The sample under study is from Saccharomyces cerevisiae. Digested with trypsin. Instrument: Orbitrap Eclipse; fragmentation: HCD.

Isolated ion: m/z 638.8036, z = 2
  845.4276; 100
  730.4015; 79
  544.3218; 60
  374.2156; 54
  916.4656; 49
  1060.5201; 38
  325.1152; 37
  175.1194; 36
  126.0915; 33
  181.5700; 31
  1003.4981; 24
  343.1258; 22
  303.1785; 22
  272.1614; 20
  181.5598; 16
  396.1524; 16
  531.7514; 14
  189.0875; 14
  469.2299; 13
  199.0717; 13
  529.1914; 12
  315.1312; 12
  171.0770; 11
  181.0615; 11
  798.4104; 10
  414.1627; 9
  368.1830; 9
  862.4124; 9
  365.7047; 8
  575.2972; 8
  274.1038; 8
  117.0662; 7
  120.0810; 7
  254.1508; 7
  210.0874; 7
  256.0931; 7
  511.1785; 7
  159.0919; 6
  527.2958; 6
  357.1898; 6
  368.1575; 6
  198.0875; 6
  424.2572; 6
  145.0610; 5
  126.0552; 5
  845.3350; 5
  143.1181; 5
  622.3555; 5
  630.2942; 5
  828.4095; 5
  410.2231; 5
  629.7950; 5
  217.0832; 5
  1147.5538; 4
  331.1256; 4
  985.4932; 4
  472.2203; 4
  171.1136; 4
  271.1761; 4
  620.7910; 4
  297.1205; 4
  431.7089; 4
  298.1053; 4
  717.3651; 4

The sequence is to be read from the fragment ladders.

The neutral mass calculated from the precursor m/z 638.8036 and charge 2+ is 1275.593 Da.

y series, read from the C-terminus, starting from water plus a proton (19.018):
y1 175.1194: +156.1016 = R
y2 303.1785: +128.0591 = Q
y3 374.2156: +71.0371 = A
y 544.3218: +170.1062 = a gap that may be A + V, or G + L/I (this step gives no order)
y 730.4015: +186.0797 = W
y 845.4276: +115.0261 = D
y 916.4656: +71.0380 = A
y 1003.4981: +87.0325 = S
y 1060.5201: +57.0220 = G
y 1147.5538: +87.0337 = S
The last y ion falls 129.05 short of MH+, which corresponds to E

b ions read from the N-terminal end; the starting point is a proton (1.007):
b2 217.0832: +216.0759 = a gap that may be D + T, or E + S (this step gives no order)
b3 274.1038: +57.0206 = G

What the steps support is ESGSADW{170.1062}AQR; they leave the rest open.

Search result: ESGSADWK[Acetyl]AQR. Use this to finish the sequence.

Gap 170.1062 -> K[Acetyl] (170.106)
Peptide mass: 1275.584 Da (calculated).

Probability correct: 0.99
Peak labels: internal SG-CO (117.0662) | immonium K(ac)-NH3 (126.0915) | immonium K(ac) (143.1181) | internal SG (145.0610) | immonium W (159.0919) | y1 (175.1194) | a2 (189.0875) | b2-H2O (199.0717) | b2 (217.0832) | b3-H2O (256.0931) | b3 (274.1038) | y2 (303.1785) | internal GSAD (331.1256) | b4-H2O (343.1258) | y3-NH3 (357.1898) | y5(2+) (365.7047) | y3 (374.2156) | b5-H2O (414.1627) | internal DWK[Acetyl] (472.2203) | y4-NH3 (527.2958) | b6-H2O (529.1914) | y4 (544.3218) | p-H2O(2+) (629.7950) | p-NH3(2+) (630.2942) | y5 (730.4015) | y6-NH3 (828.4095) | y6 (845.4276) | y7 (916.4656) | y8-H2O (985.4932) | y8 (1003.4981) | y9 (1060.5201) | y10 (1147.5538)